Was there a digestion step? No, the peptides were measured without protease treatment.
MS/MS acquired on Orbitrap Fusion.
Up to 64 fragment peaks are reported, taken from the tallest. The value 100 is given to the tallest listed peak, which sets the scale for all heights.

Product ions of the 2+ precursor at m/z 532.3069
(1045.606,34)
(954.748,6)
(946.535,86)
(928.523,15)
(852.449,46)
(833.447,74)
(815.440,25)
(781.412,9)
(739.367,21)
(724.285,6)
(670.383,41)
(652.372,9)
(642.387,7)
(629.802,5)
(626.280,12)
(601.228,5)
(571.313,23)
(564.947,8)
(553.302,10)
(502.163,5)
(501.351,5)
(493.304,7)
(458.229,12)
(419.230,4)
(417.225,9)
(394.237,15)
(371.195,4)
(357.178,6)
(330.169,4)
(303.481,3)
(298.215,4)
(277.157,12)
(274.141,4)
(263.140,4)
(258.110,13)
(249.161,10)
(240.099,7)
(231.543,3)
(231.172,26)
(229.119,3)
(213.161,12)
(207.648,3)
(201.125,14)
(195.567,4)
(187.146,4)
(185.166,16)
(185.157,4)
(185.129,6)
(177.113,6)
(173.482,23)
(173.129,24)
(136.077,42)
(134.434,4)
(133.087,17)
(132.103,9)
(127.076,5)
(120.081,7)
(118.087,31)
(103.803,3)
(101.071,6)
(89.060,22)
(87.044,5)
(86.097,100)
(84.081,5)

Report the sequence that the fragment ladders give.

Converting the precursor at m/z 532.3069 (2+) to neutral mass gives 1062.599 Da.

The y ions, taken from the C-terminus, build up from water plus a proton (19.018):
y1 118.087: +99.069 = V
y2 231.172: +113.085 = L/I
y3 394.237: +163.065 = Y
y4 493.304: +99.067 = V
Subtracting the last y ion from MH+: 570.30 = an unassigned stretch

Series: b; read from: N-terminus; start: a proton (1.007):
b2 201.125: +200.118 = a gap that may be L/I + S, or T + V (this step gives no order)
b3 330.169: +129.044 = E
b4 458.229: +128.060 = Q
b5 571.313: +113.084 = L/I
b6 670.383: +99.070 = V
b7 833.447: +163.064 = Y
b8 946.535: +113.088 = L/I
Beyond the last b ion, up to the whole peptide (MH+, less water): 99.06 = V

So far the sequence reads {200.118}EQLVYLV, with masses in place of the unread parts. Any L could be I.

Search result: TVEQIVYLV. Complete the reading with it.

TV weighs 200.116, for the gap of 200.118.
Calculated mass 1062.596 Da; observed 1062.599 Da.

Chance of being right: 99%
Matched peaks: y1 (118.09), y2 (231.17), y3 (394.24), y4 (493.30), b2 (201.13), b3 (330.17), b4 (458.23), b5 (571.31), b6 (670.38), b7 (833.45), b8 (946.54), y2-18 (213.16), b5-18 (553.30), b6-18 (652.37), b7-18 (815.44), b8-18 (928.52), a2 (173.13), a6 (642.39), int(VE) (229.12), int(EQ-18) (240.10), int(YL-28) (249.16), int(EQ) (258.11), int(VY) (263.14), int(YL) (277.16), int(VEQ) (357.18), int(EQI) (371.20), immonium L/I (86.10), immonium Q (101.07), immonium Y (136.08)